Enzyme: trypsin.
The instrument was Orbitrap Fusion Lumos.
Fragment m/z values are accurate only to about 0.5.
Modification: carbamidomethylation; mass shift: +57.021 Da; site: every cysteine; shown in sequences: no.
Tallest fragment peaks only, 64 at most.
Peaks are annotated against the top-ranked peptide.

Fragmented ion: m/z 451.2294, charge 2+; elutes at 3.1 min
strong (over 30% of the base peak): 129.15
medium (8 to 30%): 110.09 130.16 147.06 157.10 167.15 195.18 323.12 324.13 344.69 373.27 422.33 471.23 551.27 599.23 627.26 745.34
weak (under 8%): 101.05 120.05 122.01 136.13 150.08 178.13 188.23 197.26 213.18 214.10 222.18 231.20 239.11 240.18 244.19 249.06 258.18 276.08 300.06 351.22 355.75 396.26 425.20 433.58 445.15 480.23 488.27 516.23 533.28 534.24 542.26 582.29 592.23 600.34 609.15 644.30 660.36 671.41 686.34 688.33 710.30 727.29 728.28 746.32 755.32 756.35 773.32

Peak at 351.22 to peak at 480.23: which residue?
The gap comes to 129.01. The residue that fits is glutamate (E), residue mass 129.04.

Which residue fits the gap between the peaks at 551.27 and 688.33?
Gap: 137.06 | Match: histidine (H) | Residue mass: 137.06

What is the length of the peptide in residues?
It contains 8 residues.

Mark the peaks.
y1 = 147.06 | y3 = 422.33 | y4 = 551.27 | y5 = 688.33 | y5++ = 344.69 | y6 = 745.34 | y6++ = 373.27 | b2 = 157.10 | b4 = 351.22 | b5 = 480.23 | b6 = 627.26 | b7 = 755.32 | y2-NH3 = 258.18 | y4-H2O = 533.28 | y6-NH3 = 728.28 | a2 = 129.15 | H immonium = 110.09 | F immonium = 120.05 | y6 13C = 746.32 | b7 13C = 756.35

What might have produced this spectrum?
- GVGHEFQK, probability 0.99

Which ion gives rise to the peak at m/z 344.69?
The peak at m/z 344.69 comes from y5++, that is, the last 5 residues (HEFQK), charge 2+.

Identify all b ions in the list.
b2, b4, b5, b6 and b7.

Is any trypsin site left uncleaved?
No missed cleavages.